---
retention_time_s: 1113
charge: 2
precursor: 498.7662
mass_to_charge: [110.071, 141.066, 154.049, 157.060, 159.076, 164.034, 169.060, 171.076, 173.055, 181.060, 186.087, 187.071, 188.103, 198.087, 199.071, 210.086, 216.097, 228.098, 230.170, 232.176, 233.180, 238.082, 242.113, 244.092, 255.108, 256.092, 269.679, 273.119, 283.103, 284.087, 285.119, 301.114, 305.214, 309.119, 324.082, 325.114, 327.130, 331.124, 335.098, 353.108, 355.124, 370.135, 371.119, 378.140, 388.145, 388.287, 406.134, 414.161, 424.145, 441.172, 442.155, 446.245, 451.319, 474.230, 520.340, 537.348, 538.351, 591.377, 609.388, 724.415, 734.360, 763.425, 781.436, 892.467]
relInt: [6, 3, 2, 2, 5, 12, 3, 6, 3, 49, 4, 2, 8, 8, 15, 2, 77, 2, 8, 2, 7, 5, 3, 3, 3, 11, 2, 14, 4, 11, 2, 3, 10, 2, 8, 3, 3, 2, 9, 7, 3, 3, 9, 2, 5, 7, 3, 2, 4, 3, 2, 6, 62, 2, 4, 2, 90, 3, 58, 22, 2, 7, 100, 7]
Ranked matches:
1. SQGDASK[TMTpro] (firm)
Modifications: a TMTpro tag on K7 | Elemental formula: C34[13C]7H70N10[15N]2O16 | Mass error: -3.0 ppm | Intensity explained: 75% | Backbone bonds with an ion: 5 of 6 | Protein: Filamin-A (FLNA, P21333) | Protein positions: 377-383 | Precursor neutral mass: 995.518 Da | Residues the ladder does not order: S1-Q2
Annotated peaks:
ion	m/z
y1 +K[TMTpro]	451.319
y2 +S	538.351
y3 +A	609.388
y4 +D	724.415
y5 +G	781.436
b2 +SQ	216.097
b3 +G	273.119
b4 +D	388.145
y2-H2O	520.340
y3-H2O	591.377
y5-H2O	763.425
y6-NH3	892.467
y6-H2O^2+	446.245
b2-H2O	198.087
b2-NH3	199.071
b3-H2O	255.108
b3-NH3	256.092
b4-H2O	370.135
b4-NH3	371.119
b5-H2O	441.172
b5-NH3	442.155
a2	188.103
internal-AS-H2O	141.066
internal-AS	159.076
internal-GD	173.055
internal-QG	186.087
internal-DA	187.071
internal-GDA	244.092
internal-QGD	301.114
internal-GDAS	331.124
whole tag	305.214

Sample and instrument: Organism of origin: Homo sapiens. The protein sample was treated with trypsin for digestion. Setup: Orbitrap Exploris 480, HCD.